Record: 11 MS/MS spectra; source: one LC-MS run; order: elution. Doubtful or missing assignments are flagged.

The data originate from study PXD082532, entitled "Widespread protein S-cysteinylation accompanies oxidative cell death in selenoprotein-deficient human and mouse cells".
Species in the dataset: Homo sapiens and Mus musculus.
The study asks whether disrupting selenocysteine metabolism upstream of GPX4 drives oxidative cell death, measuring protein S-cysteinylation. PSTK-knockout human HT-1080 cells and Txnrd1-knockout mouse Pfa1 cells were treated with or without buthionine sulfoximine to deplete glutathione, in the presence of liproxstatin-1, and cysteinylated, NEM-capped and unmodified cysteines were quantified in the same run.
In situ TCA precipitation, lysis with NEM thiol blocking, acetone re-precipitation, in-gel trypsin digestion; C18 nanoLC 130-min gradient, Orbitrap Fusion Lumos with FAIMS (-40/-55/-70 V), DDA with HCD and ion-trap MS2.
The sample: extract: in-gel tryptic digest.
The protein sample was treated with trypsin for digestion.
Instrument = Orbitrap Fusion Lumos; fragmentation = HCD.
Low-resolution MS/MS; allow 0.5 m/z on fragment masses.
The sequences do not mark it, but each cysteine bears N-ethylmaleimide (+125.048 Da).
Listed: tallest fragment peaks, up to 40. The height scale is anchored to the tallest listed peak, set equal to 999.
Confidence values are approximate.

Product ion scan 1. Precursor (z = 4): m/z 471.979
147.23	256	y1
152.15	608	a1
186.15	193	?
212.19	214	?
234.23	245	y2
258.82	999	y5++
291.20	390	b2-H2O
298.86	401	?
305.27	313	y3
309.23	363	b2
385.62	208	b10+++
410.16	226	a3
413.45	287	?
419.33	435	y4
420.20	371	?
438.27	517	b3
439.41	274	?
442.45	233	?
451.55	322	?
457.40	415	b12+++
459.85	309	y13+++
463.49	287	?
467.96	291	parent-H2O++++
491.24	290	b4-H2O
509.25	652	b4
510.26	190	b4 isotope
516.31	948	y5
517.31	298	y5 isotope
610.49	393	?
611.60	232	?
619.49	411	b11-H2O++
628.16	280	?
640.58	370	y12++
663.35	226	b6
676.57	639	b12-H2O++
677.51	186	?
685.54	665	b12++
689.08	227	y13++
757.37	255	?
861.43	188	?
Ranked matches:
1. [Acetyl]-HEEAPGHRPTTNPNASK [0.75]
2. another sequence or form [0.25]
Measured neutral mass: 1883.887 Da

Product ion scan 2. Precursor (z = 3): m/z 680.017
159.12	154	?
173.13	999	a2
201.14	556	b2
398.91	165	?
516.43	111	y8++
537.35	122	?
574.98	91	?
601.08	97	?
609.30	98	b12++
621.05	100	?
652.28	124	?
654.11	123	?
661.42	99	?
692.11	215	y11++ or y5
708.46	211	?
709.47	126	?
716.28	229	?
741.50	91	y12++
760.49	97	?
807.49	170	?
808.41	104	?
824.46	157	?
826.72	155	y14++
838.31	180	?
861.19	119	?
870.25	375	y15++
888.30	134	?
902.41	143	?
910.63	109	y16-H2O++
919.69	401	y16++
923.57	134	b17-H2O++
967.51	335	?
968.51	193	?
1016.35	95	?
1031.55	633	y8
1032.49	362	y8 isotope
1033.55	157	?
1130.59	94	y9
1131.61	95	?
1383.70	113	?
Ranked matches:
1. TVVSGLVN[Deamidated]HVPLEQM[Oxidation]QNR [0.80]
2. TVVSGLVNHVPLEQM[Oxidation]QN[Deamidated]R [0.05]
3. another sequence or form [0.15]
Same sequence; the site is what is uncertain.
Measured neutral mass: 2037.029 Da

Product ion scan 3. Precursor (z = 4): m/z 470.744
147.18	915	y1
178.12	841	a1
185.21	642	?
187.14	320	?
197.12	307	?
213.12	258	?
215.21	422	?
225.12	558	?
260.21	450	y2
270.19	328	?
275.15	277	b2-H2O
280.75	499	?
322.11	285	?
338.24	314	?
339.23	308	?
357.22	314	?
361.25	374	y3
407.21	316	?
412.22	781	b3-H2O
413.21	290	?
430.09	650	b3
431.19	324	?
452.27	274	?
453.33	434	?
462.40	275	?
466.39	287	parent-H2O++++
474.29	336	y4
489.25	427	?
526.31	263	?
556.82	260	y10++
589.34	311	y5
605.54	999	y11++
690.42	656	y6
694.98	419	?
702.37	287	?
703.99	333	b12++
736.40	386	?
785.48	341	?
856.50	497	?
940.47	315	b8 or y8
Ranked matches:
1. [Acetyl]-YSHLQPGDHLTDITLK [0.85]
2. another sequence or form [0.15]
Theoretical neutral mass: 1878.9476 Da; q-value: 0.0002; Protein match: Lysine--tRNA ligase (KARS1, Q15046); Measured neutral mass: 1878.947 Da

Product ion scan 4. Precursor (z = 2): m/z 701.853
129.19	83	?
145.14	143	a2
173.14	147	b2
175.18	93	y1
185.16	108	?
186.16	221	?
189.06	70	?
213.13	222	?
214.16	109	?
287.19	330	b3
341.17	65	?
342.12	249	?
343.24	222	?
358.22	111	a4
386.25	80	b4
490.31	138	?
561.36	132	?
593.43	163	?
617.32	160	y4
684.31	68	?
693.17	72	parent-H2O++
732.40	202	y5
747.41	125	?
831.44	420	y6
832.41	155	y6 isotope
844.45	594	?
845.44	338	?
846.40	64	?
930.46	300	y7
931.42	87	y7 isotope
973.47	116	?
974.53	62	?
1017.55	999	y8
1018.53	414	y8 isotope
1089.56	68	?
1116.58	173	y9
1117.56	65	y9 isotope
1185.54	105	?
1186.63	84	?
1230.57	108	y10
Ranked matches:
1. TANVSVVDLTCR [0.99]
Theoretical neutral mass: 1401.6922 Da; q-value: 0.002; Protein match: Glyceraldehyde-3-phosphate dehydrogenase (GAPDH, P04406); Measured neutral mass: 1401.691 Da; Cleavage: one end was not made by the enzyme

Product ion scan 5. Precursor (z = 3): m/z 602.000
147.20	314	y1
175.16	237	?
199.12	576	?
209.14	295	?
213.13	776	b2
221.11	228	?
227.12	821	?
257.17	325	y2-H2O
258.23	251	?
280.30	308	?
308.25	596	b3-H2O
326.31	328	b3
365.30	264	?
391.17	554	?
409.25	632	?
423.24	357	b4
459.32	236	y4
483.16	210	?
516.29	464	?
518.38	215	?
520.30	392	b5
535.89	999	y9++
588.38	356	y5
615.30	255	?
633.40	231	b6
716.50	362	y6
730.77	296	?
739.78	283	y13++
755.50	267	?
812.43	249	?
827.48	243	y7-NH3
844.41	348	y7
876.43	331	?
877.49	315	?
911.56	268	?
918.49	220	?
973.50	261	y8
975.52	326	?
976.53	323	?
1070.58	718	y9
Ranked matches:
1. [Acetyl]-LGLPPLTPEQQEALQK [0.85]
2. another sequence or form [0.15]
Theoretical neutral mass: 1802.9778 Da; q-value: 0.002; Measured neutral mass: 1802.978 Da

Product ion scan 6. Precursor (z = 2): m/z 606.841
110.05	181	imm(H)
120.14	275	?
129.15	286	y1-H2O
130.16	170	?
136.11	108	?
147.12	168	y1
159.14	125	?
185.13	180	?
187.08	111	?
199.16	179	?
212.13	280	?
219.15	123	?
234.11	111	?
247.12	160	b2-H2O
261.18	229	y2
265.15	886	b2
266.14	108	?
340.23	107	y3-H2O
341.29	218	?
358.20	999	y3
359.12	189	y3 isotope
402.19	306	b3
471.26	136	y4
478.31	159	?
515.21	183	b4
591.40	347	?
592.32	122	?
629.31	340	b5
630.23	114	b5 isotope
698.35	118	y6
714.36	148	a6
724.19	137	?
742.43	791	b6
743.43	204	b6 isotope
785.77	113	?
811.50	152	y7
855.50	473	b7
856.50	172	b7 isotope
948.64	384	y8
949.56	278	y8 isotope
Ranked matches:
1. ELHINLIPNK plus a sodium ion in place of a proton (+21.982 Da), site not determined [0.90]
Measured neutral mass: 1211.667 Da

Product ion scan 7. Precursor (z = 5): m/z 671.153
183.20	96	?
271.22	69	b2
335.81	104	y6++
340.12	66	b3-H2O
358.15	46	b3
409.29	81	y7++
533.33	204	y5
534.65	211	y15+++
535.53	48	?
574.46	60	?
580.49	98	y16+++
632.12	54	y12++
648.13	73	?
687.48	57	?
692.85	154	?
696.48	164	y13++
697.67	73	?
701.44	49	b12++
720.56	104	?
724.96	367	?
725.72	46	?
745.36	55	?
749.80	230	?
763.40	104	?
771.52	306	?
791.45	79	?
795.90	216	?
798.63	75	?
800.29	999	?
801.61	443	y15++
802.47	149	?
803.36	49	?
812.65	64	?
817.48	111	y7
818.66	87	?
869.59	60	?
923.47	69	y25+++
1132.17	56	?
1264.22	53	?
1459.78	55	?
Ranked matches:
1. [Carbamyl]-LNSVQSSERPLFLVHPIEGSTTVFHSLASR [0.40]
2. another sequence or form [0.60]
Measured neutral mass: 3350.729 Da

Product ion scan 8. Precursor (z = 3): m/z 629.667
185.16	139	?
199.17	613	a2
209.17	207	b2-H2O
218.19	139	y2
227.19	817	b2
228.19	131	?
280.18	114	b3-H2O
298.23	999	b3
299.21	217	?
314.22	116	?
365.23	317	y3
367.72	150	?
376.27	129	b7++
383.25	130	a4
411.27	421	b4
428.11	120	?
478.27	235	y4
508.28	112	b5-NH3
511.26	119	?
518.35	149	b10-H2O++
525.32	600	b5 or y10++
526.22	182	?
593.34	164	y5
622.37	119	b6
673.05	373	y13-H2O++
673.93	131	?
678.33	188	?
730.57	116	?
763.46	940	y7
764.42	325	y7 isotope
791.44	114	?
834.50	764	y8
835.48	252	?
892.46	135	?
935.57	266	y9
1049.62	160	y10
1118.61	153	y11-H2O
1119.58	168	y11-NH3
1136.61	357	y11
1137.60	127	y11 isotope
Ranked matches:
1. [Acetyl]-LAALNPESNTAGLDIFAK [0.90]
Theoretical neutral mass: 1885.9785 Da; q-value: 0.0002; Protein match: Chloride intracellular channel protein 1 (CLIC1, O00299); Measured neutral mass: 1885.979 Da

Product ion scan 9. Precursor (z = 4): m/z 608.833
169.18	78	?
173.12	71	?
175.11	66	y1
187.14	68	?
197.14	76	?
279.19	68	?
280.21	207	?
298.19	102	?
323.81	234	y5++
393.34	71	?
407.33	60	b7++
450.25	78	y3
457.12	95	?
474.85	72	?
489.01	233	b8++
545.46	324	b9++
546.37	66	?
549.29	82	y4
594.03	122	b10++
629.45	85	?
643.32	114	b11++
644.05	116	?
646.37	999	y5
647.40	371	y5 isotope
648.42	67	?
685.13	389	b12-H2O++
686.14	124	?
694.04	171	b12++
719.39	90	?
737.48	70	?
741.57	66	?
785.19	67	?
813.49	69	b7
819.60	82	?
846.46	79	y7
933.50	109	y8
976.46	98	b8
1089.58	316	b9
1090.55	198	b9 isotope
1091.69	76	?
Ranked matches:
1. [Acetyl]-HHGPQTLYLPVTLSSIPVFQR [0.70]
2. another sequence or form [0.30]
Measured neutral mass: 2431.303 Da

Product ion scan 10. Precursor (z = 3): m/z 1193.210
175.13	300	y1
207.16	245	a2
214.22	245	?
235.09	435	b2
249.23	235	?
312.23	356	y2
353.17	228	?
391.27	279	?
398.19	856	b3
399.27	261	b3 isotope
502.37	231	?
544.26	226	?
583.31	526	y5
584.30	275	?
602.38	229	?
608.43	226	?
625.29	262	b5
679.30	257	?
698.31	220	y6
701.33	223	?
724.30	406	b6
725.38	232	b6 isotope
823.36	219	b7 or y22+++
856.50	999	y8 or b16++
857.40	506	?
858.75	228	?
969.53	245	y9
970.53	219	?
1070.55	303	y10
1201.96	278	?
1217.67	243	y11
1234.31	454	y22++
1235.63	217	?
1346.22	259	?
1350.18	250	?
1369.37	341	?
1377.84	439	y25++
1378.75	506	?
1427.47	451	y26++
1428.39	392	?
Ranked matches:
1. YAYLNVVGMVGSIDNDFCGTDM[Oxidation]TIGTDSALHR with an M+1 precursor [0.85]
2. another sequence or form [0.15]
Theoretical neutral mass: 3575.6007 Da; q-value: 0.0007; Protein match: ATP-dependent 6-phosphofructokinase, platelet type (PFKP, Q01813); Measured neutral mass: 3576.608 Da (M+1 peak)

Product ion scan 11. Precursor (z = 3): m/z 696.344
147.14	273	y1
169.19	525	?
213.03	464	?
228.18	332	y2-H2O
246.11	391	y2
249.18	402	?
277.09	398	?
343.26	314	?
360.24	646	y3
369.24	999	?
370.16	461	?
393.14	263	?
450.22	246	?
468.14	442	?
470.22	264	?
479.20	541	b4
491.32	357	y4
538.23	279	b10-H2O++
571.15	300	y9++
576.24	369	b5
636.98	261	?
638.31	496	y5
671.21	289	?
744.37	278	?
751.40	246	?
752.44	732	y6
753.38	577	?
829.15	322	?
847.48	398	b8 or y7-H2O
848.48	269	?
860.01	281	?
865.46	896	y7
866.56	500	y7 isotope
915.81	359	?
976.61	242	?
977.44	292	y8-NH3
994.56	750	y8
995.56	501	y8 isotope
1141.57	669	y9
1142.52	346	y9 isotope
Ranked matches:
1. [Acetyl]-TSFTPVGDVFELNFMNVK [0.80]
2. another sequence or form [0.20]
Measured neutral mass: 2086.010 Da